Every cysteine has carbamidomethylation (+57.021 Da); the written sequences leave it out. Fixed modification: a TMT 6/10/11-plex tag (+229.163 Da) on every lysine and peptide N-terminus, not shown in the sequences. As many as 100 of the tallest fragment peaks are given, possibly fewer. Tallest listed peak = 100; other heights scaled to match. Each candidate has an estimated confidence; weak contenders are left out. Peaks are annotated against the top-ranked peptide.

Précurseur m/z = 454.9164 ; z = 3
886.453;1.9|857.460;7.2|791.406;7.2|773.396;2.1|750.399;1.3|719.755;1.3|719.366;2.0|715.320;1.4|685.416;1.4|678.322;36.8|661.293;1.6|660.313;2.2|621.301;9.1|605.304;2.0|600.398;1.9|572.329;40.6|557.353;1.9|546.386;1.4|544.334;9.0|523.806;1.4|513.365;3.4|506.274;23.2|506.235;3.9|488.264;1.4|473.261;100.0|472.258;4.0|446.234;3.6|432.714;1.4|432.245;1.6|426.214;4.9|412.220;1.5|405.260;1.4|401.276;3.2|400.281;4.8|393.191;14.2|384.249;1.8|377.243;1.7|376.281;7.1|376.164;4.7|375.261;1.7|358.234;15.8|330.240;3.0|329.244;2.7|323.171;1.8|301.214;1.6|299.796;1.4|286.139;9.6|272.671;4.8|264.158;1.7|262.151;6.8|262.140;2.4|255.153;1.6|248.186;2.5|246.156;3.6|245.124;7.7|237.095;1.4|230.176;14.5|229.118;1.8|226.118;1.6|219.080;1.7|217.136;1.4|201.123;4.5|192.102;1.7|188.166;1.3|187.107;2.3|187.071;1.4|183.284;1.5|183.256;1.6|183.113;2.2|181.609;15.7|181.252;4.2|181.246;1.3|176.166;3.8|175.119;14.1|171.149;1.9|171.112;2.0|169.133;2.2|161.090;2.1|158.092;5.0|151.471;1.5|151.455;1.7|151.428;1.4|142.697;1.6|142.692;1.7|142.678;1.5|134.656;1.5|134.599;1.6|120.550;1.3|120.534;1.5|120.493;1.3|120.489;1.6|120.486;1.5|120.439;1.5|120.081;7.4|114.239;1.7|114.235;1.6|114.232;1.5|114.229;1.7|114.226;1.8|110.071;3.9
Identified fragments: y1 at 175.119 | y2 at 262.151 | y3 at 393.191 | y4 at 506.274 | y5 at 621.301 | y6 at 678.322 | y7 at 791.406 | b6 at 857.460 | y1-NH3 at 158.092 | y2-NH3 at 245.124 | y3-NH3 at 376.164 | y4-H2O at 488.264 | y6-H2O at 660.313 | y6-NH3 at 661.293 | y7-H2O at 773.396 | internal LG at 171.112 | internal DL-CO at 201.123 | internal MS at 219.080 | internal DL at 229.118 | internal LGD at 286.139
Peptide matches:
1) QDVLGDLMSR (prob. 99%)
Mass error: +7.2 ppm; Intensity explained: 31%; Cleavages seen: 7 of 9; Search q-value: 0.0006; Protein: Trigger factor (tig, P0A851); Protein's organism: Escherichia coli

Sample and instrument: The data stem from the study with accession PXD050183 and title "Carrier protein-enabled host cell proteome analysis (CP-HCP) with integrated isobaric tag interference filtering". Taxon: Escherichia coli. DH5-alpha E. coli grown in LB, lysed, trypsin-digested, TMT-labelled and multiplexed with varying carrier proteome and BSA; analysed on Orbitrap Fusion by data-dependent MS2 or SPS-MS3 with real-time search. Experimental condition: strain: DH5-alpha; material: cell lysate digest; medium: LB broth. Protein cleavage by trypsin. The spectra come from Orbitrap Fusion, and fragmentation was by HCD.